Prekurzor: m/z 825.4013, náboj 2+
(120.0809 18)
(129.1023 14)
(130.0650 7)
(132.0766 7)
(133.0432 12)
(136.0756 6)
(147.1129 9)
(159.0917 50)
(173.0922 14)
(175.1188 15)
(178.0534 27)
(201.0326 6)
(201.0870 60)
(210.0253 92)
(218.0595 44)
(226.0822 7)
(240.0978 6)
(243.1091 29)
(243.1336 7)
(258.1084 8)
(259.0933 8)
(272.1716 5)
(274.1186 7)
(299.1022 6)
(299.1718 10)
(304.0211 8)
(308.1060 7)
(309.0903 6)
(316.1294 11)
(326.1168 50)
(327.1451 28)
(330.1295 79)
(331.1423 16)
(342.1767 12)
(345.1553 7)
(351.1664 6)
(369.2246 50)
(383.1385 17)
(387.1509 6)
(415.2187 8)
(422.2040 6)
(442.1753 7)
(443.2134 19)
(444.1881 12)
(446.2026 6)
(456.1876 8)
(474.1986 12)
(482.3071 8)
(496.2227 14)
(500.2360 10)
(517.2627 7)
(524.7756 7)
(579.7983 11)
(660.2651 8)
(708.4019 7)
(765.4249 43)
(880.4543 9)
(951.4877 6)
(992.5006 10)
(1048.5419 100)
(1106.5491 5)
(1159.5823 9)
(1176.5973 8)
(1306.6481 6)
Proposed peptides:
1. ASWEQPADGPELPPR, 0.99
Modifications: none
Calculated mass: 1648.7845 Da
Error: +2.1 ppm
Backbone bonds with an ion: 11 of 14
From protein: Zygote arrest protein 1 (ZAR1, Q86SH2)
Protein positions: 251-265
Protein's organism: Homo sapiens
Fragment assignments:
immonium W: 159.0917
y1: 175.1188
y2: 272.1716
b3-18: 327.1451
b3: 345.1553
y3: 369.2246
internal WEQ: 444.1881
a4: 446.2026
b4-18: 456.1876
b4: 474.1986
y4: 482.3071
y10^2: 524.7756
y11-18^2: 579.7983
y6: 708.4019
y7: 765.4249
y8: 880.4543
y9: 951.4877
y10: 1048.5419
y11-17: 1159.5823
y11: 1176.5973

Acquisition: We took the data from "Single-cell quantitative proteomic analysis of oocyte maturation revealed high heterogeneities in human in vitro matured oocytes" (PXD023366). Material from Homo sapiens was analysed. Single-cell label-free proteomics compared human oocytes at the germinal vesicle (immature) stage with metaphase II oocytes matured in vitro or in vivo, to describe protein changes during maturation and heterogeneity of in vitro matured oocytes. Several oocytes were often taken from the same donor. Sample conditions: material: oocyte (single cell); time: germinal vesicle stage; treatment: none (immature). Cleaved with trypsin. Instrument and fragmentation method: Q Exactive HF, HCD.